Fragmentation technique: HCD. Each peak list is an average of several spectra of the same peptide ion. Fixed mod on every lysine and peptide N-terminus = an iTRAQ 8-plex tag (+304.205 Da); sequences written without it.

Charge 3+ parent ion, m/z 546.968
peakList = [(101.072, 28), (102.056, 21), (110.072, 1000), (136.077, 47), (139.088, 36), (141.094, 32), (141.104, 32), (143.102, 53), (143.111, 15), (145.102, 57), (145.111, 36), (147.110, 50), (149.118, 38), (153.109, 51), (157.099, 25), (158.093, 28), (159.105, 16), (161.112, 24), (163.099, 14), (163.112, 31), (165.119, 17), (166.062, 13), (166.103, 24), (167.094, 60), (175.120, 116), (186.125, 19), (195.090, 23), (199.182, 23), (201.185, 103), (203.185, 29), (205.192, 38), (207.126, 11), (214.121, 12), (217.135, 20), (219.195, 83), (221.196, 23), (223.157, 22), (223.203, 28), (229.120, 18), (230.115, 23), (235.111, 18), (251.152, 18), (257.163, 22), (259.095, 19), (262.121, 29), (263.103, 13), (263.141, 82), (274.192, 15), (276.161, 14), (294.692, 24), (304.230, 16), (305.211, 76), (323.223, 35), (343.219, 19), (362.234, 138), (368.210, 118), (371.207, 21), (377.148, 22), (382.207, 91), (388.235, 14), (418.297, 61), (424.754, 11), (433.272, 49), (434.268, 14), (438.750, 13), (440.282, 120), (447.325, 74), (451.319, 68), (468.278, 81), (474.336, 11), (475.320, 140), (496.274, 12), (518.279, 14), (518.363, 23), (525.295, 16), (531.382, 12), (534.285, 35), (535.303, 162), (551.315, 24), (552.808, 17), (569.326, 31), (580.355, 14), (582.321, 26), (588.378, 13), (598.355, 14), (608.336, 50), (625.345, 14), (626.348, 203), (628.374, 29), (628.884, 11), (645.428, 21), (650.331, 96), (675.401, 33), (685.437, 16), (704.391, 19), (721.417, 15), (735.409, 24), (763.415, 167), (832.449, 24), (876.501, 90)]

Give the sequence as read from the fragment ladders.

The precursor's neutral mass is 1637.882 Da, given m/z 546.968 and charge 3+.

y series, read from the C-terminus, beginning at water plus a proton (19.018):
y1 175.120: +156.102 = R
y2 274.192: +99.072 = V
y3 388.235: +114.043 = N
y4 535.303: +147.068 = F
y5 650.331: +115.028 = D
The last y ion falls 988.56 short of MH+, which corresponds to a gap that this step does not resolve

Series: b; read from: N-terminus; start: a proton (1.007):
b1 468.278: +467.271 = Y with the terminal +304.21
b2 569.326: +101.048 = T
b3 626.348: +57.022 = G
b4 763.415: +137.067 = H
b5 876.501: +113.086 = L/I

Between the cleavages of b 876.501 and y 650.331, by the precursor mass: 113.06 = L/I

The peptide matched here is YTGHLIDFNVR; its mass is calculated as 1637.883 Da. The mass differences alone cannot distinguish L from I.

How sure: confident, 99%
Peak labels:
| m/z | ion |
|---|---|
| 110.072 | imm. H |
| 626.348 | b3 |
| 763.415 | b4 |
| 535.303 | y4 |
| 440.282 | a1 |
| 175.120 | y1 |
| 650.331 | y5 |
| 382.207 | b4^2 |
| 876.501 | b5 |
| 468.278 | b1 |
| 305.211 | tag ion |
| 167.094 | int GH-CO |
| 608.336 | b3-H2O |
| 136.077 | imm. Y |
| 569.326 | b2 |
| 262.121 | int FN |
| 158.093 | y1-NH3 |
| 551.315 | b2-H2O |
| 735.409 | a4 |
| 195.090 | int GH |
| 257.163 | y2-NH3 |
| 223.157 | int HL-CO |
| 377.148 | int DFN |
| 371.207 | y3-NH3 |
| 186.125 | int NV-CO |
| 235.111 | int DF-CO |
| 229.120 | int ID |
| 251.152 | int HL |
| 552.808 | b7^2 |
| 274.192 | y2 |
| 388.235 | y3 |
| 518.279 | y4-NH3 |
| 598.355 | a3 |
| 263.103 | int DF |
| 438.750 | b5^2 |
| 214.121 | int NV |